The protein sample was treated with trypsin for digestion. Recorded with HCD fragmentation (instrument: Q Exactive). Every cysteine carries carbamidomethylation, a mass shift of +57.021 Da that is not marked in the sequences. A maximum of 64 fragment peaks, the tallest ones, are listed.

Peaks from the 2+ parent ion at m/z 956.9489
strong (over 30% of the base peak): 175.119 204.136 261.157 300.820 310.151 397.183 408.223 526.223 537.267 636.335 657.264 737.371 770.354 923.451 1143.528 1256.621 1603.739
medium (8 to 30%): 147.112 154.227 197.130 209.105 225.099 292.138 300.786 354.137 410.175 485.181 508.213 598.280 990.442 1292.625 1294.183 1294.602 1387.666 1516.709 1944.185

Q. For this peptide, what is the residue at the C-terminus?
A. The residue is lysine (K).

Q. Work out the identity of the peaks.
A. y(1) +K (147.112), y(2) +G (204.136), y(3) +G (261.157), y(4) +F (408.223), y(5) +E (537.267), y(6) +V (636.335), y(7) +T (737.371), y(8) +W (923.451), y(10) +GY (1143.528), y(11) +I (1256.621), y(12) +M (1387.666), y(13) +E (1516.709), y(14) +S (1603.739), b(3) +TAH (310.151), b(4) +S (397.183), b(5) +E (526.223), b(6) +M (657.264), b(7) +I (770.354), b(9) +GY (990.442), b(3)-18 (292.138), b(5)-18 (508.213), int AH (209.105), int HS (225.099), int HSE (354.137), int HSEM (485.181)

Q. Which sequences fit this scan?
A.
1. TAHSEMIGYWTVEFGGK, almost certain

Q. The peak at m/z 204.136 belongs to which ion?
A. m/z 204.136 is labelled y(2), which refers to the last 2 residues (GK), charge 1+.

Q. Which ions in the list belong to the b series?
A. b3, b4, b5, b6, b7 and b9.

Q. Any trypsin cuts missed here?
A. No missed cleavages.